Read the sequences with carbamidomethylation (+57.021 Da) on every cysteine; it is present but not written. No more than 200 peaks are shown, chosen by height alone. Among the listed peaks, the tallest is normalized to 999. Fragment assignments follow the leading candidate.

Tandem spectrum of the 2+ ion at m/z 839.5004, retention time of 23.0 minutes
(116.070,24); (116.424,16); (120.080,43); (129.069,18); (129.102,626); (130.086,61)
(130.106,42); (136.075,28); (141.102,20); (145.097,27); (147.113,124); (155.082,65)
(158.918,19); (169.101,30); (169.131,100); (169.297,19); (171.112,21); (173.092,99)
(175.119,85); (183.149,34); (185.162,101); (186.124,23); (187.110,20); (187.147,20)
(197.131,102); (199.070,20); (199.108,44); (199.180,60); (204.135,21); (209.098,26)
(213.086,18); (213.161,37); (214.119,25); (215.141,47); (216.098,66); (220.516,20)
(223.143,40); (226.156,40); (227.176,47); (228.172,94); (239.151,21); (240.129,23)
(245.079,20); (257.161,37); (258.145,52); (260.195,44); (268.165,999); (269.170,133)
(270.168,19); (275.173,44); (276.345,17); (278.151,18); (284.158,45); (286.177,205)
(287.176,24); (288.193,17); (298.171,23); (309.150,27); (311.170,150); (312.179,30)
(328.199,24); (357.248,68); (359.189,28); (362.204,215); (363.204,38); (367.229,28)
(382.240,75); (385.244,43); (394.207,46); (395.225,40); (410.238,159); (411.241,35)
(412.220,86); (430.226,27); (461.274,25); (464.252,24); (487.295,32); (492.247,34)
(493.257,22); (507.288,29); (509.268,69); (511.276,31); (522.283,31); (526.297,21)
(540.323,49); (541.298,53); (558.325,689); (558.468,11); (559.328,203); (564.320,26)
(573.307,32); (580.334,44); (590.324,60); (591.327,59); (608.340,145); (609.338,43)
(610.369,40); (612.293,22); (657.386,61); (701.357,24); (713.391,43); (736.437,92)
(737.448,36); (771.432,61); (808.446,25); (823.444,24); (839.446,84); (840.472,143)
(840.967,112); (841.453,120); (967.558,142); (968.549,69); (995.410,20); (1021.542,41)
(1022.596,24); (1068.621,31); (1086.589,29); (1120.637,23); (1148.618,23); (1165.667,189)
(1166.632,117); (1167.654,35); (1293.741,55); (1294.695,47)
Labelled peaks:
147.113,y1
275.173,y2
362.204,y3
461.274,y4
558.325,y5
657.386,y6
771.432,y7
967.558,y9
1068.621,y10
1165.667,y11
1293.741,y12
173.092,b2
286.177,b3
385.244,b4
129.102,y1-H2O
130.086,y1-NH3
257.161,y2-H2O
258.145,y2-NH3
540.323,y5-H2O
541.298,y5-NH3
526.297,y10-NH3++
1148.618,y11-NH3
155.082,b2-H2O
268.165,b3-H2O
367.229,b4-H2O
145.097,a2
357.248,a4
171.112,int PT-CO
186.124,int VN-CO
197.131,int PV
199.108,int PT
213.161,int LV
214.119,int VN
215.141,int TL
216.098,int SQ
226.156,int KP
228.172,int VK
311.170,int PVN
410.238,int PVNV
412.220,int TPVN
509.268,int PTPVN
608.340,int PTPVNV
130.106,y1-H2O isotope
269.170,b3-H2O isotope
363.204,y3 isotope
411.241,int PVNV isotope
559.328,y5 isotope
609.338,int PTPVNV isotope
Likeliest peptide: ATLVKPTPVNVPVSQK (confidence 99%)
Elemental formula: C76H132N20O22
Calculated monoisotopic mass: 1676.9825 Da
Taxon: Mus musculus
Measured neutral mass: 1676.986 Da

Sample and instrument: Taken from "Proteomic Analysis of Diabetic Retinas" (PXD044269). Sample from Mus musculus. Recorded for this sample: strain: C57BL/6J; material: retina; extract: global proteome (no glycan enrichment). Protease for the digest: trypsin. The instrument was LTQ Orbitrap Velos, and the fragmentation method was HCD.